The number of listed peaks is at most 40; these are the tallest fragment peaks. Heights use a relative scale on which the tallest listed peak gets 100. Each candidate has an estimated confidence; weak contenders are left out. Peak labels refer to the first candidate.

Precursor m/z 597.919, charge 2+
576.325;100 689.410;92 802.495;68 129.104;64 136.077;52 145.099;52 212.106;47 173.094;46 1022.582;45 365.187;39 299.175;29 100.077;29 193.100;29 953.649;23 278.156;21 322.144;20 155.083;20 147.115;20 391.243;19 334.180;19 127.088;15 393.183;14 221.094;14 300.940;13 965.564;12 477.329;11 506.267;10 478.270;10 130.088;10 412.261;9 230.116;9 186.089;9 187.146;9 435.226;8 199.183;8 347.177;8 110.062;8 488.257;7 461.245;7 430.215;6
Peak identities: 147.115 y1; 953.649 y9; 477.329 y9^2; 129.104 y1-18; 130.088 y1-17
ID: IKPTLILGVLK
How sure: 0.60
Next best: something unlisted, probability 0.40

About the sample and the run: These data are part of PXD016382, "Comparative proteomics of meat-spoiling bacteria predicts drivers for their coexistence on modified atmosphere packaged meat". Conditions of this sample: material: bacterial cells; medium: meat simulation medium; time: exponential growth phase. The protease used was trypsin. Which instrument and fragmentation? Q Exactive HF-X and HCD.